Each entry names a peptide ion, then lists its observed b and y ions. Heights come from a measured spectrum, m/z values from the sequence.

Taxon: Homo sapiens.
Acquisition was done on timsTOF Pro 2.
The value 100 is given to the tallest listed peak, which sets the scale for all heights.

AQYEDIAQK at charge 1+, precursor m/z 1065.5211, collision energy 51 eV
- peak_mz 346.208 intensity 100 label y3
- peak_mz 459.293 intensity 43 label y4
- peak_mz 492.209 intensity 25 label b4
- peak_mz 574.320 intensity 76 label y5
- peak_mz 607.236 intensity 27 label b5
- peak_mz 703.362 intensity 24 label y6
- peak_mz 720.320 intensity 25 label b6
- peak_mz 791.357 intensity 73 label b7
- peak_mz 866.425 intensity 31 label y7
- peak_mz 919.416 intensity 29 label b8

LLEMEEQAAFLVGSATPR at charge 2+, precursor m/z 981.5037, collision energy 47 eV
- peak_mz 272.172 intensity 11 label y2
- peak_mz 356.218 intensity 11 label b3
- peak_mz 373.219 intensity 33 label y3
- peak_mz 487.258 intensity 31 label b4
- peak_mz 531.289 intensity 57 label y5
- peak_mz 588.310 intensity 100 label y6
- peak_mz 616.301 intensity 32 label b5
- peak_mz 687.378 intensity 32 label y7
- peak_mz 745.344 intensity 11 label b6
- peak_mz 800.462 intensity 38 label y8
- peak_mz 873.402 intensity 29 label b7
- peak_mz 944.439 intensity 18 label b8
- peak_mz 947.531 intensity 25 label y9
- peak_mz 1015.477 intensity 18 label b9
- peak_mz 1018.568 intensity 44 label y10
- peak_mz 1089.605 intensity 15 label y11
- peak_mz 1162.545 intensity 5 label b10
- peak_mz 1217.664 intensity 33 label y12
- peak_mz 1275.629 intensity 5 label b11
- peak_mz 1346.706 intensity 5 label y13
- peak_mz 1374.697 intensity 17 label b12
- peak_mz 1475.749 intensity 21 label y14
- peak_mz 1606.789 intensity 17 label y15

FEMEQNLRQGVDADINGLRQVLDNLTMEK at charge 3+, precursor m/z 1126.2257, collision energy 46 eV
- peak_mz 735.371 intensity 68 label y6
- peak_mz 779.303 intensity 26 label b6
- peak_mz 817.367 intensity 41 label b14++
- peak_mz 850.398 intensity 58 label y7
- peak_mz 872.475 intensity 71 label y15++
- peak_mz 965.507 intensity 100 label y17++
- peak_mz 1207.598 intensity 51 label b21++
- peak_mz 1321.653 intensity 96 label b23++
- peak_mz 1346.710 intensity 11 label y11
- peak_mz 1447.663 intensity 54 label b12
- peak_mz 1485.740 intensity 66 label b26++
- peak_mz 1633.728 intensity 11 label b14

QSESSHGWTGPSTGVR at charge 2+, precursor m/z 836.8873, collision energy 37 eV
- peak_mz 616.341 intensity 69 label y6
- peak_mz 656.263 intensity 100 label b6
- peak_mz 673.363 intensity 63 label y7
- peak_mz 774.410 intensity 67 label y8
- peak_mz 899.364 intensity 85 label b8
- peak_mz 960.490 intensity 82 label y9
- peak_mz 1017.511 intensity 56 label y10
- peak_mz 1057.433 intensity 77 label b10

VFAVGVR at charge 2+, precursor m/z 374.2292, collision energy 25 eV
- peak_mz 247.144 intensity 14 label b2
- peak_mz 318.181 intensity 19 label b3
- peak_mz 331.209 intensity 9 label y3
- peak_mz 430.277 intensity 19 label y4
- peak_mz 501.314 intensity 100 label y5
- peak_mz 648.383 intensity 68 label y6

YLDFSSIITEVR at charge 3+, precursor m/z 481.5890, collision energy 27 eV
- peak_mz 392.182 intensity 94 label b3
- peak_mz 403.230 intensity 70 label y3
- peak_mz 409.243 intensity 100 label y7++
- peak_mz 504.278 intensity 63 label y4
- peak_mz 539.250 intensity 51 label b4
- peak_mz 617.362 intensity 40 label y5
- peak_mz 817.478 intensity 71 label y7

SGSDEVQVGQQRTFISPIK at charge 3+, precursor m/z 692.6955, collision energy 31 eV
- peak_mz 232.093 intensity 23 label b3
- peak_mz 357.250 intensity 30 label y3
- peak_mz 444.282 intensity 12 label y4
- peak_mz 476.162 intensity 52 label b5
- peak_mz 481.295 intensity 39 label y8++
- peak_mz 557.366 intensity 21 label y5
- peak_mz 575.231 intensity 36 label b6
- peak_mz 609.354 intensity 27 label y10++
- peak_mz 636.302 intensity 43 label b12++
- peak_mz 637.864 intensity 49 label y11++
- peak_mz 687.399 intensity 40 label y12++
- peak_mz 703.289 intensity 26 label b7
- peak_mz 704.434 intensity 12 label y6
- peak_mz 751.428 intensity 42 label y13++
- peak_mz 800.962 intensity 58 label y14++
- peak_mz 802.358 intensity 17 label b8
- peak_mz 805.482 intensity 13 label y7
- peak_mz 865.483 intensity 52 label y15++
- peak_mz 922.997 intensity 34 label y16++
- peak_mz 966.513 intensity 100 label y17++
- peak_mz 995.024 intensity 55 label y18++
- peak_mz 1274.722 intensity 23 label y11

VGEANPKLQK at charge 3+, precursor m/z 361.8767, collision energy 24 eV
- peak_mz 307.205 intensity 45 label y5++
- peak_mz 357.177 intensity 38 label b4
- peak_mz 388.255 intensity 55 label y3
- peak_mz 399.745 intensity 45 label y7++
- peak_mz 464.267 intensity 31 label y8++
- peak_mz 492.777 intensity 100 label y9++
- peak_mz 516.350 intensity 40 label y4
- peak_mz 613.403 intensity 91 label y5
- peak_mz 727.446 intensity 36 label y6
- peak_mz 798.483 intensity 46 label y7